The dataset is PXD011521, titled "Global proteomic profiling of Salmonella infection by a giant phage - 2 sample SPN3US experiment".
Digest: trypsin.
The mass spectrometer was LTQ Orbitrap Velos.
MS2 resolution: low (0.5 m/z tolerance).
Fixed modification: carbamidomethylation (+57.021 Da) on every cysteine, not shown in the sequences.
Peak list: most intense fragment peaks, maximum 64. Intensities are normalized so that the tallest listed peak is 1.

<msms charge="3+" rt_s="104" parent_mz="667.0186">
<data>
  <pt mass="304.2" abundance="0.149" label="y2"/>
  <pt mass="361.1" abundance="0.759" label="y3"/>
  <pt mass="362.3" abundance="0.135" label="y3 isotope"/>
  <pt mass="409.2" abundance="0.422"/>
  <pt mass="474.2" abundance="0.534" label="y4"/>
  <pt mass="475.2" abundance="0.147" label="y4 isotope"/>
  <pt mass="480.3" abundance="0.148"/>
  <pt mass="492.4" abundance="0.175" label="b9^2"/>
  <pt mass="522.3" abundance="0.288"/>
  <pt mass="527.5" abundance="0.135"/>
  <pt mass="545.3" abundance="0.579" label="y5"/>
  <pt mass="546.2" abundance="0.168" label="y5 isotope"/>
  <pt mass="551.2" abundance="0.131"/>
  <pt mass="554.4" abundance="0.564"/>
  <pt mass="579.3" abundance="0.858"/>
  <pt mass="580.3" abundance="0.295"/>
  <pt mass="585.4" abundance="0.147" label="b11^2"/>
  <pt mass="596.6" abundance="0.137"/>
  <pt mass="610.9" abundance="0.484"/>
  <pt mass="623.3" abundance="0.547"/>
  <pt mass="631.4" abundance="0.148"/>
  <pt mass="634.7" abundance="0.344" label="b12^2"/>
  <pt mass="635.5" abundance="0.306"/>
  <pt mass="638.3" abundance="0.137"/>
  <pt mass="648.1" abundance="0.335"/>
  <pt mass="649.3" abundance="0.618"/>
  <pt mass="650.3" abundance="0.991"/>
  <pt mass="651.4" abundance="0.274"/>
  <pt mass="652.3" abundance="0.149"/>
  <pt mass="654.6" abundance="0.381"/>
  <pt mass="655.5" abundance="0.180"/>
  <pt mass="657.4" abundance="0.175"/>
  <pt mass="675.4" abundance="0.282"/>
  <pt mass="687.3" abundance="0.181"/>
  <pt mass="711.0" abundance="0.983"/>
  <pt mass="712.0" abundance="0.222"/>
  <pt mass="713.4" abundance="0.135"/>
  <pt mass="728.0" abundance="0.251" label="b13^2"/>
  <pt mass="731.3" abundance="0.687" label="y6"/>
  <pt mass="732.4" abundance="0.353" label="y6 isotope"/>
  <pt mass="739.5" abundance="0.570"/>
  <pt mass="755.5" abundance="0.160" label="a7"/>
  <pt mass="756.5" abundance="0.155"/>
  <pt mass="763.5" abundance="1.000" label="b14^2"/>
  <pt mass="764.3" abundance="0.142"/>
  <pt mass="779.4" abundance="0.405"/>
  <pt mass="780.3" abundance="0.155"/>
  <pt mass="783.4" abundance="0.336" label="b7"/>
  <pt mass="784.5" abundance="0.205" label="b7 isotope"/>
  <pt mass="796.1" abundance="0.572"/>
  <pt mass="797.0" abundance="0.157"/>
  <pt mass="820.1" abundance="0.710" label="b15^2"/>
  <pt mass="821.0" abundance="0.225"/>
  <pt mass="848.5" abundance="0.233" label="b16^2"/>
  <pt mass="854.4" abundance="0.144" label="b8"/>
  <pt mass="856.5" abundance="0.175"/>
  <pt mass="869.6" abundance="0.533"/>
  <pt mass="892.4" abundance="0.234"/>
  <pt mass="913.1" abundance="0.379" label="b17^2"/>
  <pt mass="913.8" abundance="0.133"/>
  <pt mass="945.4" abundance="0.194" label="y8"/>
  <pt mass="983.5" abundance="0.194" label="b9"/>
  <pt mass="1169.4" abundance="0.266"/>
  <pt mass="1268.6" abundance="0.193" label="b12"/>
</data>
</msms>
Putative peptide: VQLESLIAEADVWAIGER [low, 50%]; or VQLESLLAEADVWAIGER [low, 50%]